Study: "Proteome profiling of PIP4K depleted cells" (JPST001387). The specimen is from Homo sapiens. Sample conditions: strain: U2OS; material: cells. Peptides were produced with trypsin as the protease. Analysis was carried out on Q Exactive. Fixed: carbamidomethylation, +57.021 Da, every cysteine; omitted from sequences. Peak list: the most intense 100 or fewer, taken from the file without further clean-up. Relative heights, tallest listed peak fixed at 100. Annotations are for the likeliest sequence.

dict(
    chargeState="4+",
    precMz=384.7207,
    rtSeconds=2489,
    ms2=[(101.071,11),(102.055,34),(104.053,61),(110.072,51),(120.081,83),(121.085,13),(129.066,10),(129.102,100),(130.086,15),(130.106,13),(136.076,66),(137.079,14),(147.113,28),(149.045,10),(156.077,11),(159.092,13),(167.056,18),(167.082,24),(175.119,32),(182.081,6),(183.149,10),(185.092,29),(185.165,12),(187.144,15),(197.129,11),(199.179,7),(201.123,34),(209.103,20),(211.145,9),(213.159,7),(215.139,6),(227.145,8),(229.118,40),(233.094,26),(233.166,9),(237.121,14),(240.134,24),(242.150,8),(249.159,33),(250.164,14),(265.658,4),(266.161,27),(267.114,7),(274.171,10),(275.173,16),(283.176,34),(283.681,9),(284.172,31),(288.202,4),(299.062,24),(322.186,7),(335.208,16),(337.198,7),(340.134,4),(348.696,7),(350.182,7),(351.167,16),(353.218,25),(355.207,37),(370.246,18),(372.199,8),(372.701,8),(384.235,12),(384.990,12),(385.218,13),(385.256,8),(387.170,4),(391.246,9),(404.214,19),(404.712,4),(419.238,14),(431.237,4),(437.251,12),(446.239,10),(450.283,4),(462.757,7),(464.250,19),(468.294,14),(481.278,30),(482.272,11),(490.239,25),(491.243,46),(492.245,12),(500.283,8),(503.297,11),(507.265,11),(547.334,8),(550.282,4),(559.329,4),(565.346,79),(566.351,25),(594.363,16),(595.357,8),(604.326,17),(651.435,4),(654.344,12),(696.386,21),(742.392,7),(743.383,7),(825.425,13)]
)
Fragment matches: {"147.113": "y(1) +K", "284.172": "y(2) +H", "355.207": "y(3) +A", "468.294": "y(4) +L", "565.346": "y(5) +P", "283.176": "y(5)^2+", "696.386": "y(6) +M", "348.696": "y(6)^2+", "825.425": "y(7) +E", "462.757": "y(8)^2+ +V", "129.102": "y(1)-H2O", "130.086": "y(1)-NH3", "266.161": "y(2)-H2O", "337.198": "y(3)-H2O", "450.283": "y(4)-H2O", "404.214": "y(7)-H2O^2+", "240.134": "b(2)-H2O", "353.218": "b(3)-H2O", "481.278": "b(4)-H2O", "594.363": "b(5)-H2O", "102.055": "a(1)", "322.186": "int(LAH)", "370.246": "int(KLQ)", "419.238": "int(PLAH)", "101.071": "immonium Q", "104.053": "immonium M", "110.072": "immonium H", "130.106": "y(1)-H2O isotope", "283.681": "y(5)^2+ isotope", "404.712": "y(7)-H2O^2+ isotope", "566.351": "y(5) isotope"}
Peptide call: EKLQIVEMPLAHK [99%]
Modifications: none; Calculated monoisotopic mass: 1534.8541 Da; Precursor mass error: -0.3 ppm; Matched intensity: 43%; Cleavages seen: 8 of 12; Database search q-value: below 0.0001; Organism: Homo sapiens; Residues the ladder does not order: E1-I5